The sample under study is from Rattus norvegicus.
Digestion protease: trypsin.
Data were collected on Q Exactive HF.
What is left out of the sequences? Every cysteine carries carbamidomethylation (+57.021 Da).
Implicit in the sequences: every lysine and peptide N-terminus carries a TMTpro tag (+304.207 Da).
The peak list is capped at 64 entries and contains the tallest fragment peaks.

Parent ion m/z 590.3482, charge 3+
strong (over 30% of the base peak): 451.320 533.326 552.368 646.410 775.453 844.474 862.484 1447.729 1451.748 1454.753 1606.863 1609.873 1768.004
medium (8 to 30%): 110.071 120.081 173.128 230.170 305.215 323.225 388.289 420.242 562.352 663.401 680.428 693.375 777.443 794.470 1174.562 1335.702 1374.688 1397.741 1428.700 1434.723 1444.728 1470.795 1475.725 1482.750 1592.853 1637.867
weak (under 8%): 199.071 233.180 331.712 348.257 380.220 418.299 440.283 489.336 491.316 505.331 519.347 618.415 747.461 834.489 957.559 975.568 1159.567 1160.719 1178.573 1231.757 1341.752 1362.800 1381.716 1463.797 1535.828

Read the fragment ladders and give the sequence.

Converting the precursor at m/z 590.3482 (3+) to neutral mass gives 1768.023 Da.

y ions read from the C-terminal end; the starting point is water plus a proton (19.018):
y1 451.320: +432.302 = K(+304.21)
y2 552.368: +101.048 = T
y3 680.428: +128.060 = Q
y4 794.470: +114.042 = N
What is left from the last y ion to MH+: 974.56 = residues left unassigned

We read the b series from the N-terminus, starting from a proton (1.007):
b1 420.242: +419.235 = D with the terminal +304.21
b2 533.326: +113.084 = L/I
b3 646.410: +113.084 = L/I
b4 775.453: +129.043 = E
b5 862.484: +87.031 = S
b6 975.568: +113.084 = L/I

The peptide that matches is DLIESLNQTK, with a calculated mass of 1768.023 Da. The ladders do not distinguish L from I.

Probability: 0.99
Annotation: b2 at 533.326 | y1 at 451.320 | b3 at 646.410 | b4 at 775.453 | y2 at 552.368 | b5-H2O at 844.474 | b5 at 862.484 | whole tag at 305.215 | b1 at 420.242 | y3 at 680.428 | y4 at 794.470 | y4-NH3 at 777.443 | y3-NH3 at 663.401 | a3 at 618.415 | b6-H2O at 957.559 | b6 at 975.568 | a4 at 747.461 | a5 at 834.489 | y3-H2O²⁺ at 331.712 | a2 at 505.331